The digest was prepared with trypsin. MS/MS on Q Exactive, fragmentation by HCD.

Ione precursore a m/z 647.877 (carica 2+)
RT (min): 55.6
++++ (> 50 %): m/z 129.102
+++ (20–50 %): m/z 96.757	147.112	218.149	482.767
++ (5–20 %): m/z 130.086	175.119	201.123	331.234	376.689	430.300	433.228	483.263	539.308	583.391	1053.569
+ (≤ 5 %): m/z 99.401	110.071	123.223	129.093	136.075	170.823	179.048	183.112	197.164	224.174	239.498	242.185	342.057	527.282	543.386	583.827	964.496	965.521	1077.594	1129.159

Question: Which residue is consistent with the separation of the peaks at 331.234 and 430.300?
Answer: A gap of 99.066 fits valine (V), residue mass 99.068.

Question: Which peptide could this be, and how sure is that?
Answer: KLSGNDHIVIAK [confident]

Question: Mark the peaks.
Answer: Imm-H at 110.071 | y1-18 at 129.102 | y1-17 at 130.086 | y1 at 147.112 | y2-17 at 201.123 | y2 at 218.149 | b2-18 at 224.174 | b2 at 242.185 | y3 at 331.234 | b7^2+ at 376.689 | y4 at 430.300 | b8^2+ at 433.228 | b9^2+ at 482.767 | b5-17 at 483.263 | y10^2+ at 527.282 | b10^2+ at 539.308 | y5 at 543.386 | y11^2+ at 583.827 | y10 at 1053.569 | b10 at 1077.594

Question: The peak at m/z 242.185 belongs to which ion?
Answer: At m/z 242.185 the ion is b2, which denotes the first 2 residues (KL), charge 1+.

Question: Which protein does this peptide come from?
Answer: Protein disulfide-isomerase (TRIADDRAFT_63251, B3RSE4, Trichoplax adhaerens), residues 388 to 399.

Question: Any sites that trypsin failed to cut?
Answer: The number of missed sites is 1: after K1.

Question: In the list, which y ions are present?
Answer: y1, y2, y3, y4, y5, y10 and y11.